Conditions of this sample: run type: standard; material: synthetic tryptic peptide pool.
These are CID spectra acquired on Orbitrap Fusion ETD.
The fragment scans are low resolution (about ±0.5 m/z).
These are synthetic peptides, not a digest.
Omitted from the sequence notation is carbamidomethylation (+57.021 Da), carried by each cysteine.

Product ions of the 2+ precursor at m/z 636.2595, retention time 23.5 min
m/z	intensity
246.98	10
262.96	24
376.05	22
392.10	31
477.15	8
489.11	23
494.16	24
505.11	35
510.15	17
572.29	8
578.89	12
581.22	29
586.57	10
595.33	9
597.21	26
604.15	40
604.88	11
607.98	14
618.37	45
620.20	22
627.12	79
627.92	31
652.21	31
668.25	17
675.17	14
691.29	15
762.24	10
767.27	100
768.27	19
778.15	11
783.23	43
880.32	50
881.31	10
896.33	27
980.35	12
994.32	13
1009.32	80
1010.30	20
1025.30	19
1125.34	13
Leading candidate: DM[Oxidation]ELDASSMEK, probability 70% or DMELDASSM[Oxidation]EK, probability 30%
The site of the modification is ambiguous.
Observed mass: 1270.504 Da
Fragment ions (best match):
y4 494.16
y5 581.22
y6 652.21
y7 767.27
y8 880.32
y9 1009.32
y10++ 578.89
b2 262.96
b3 392.10
b4 505.11
b5 620.20
b6 691.29
b7 778.15
b10 1125.34
prec-H2O++ 627.12
y7 iso1 768.27
y8 iso1 881.31
y9 iso1 1010.30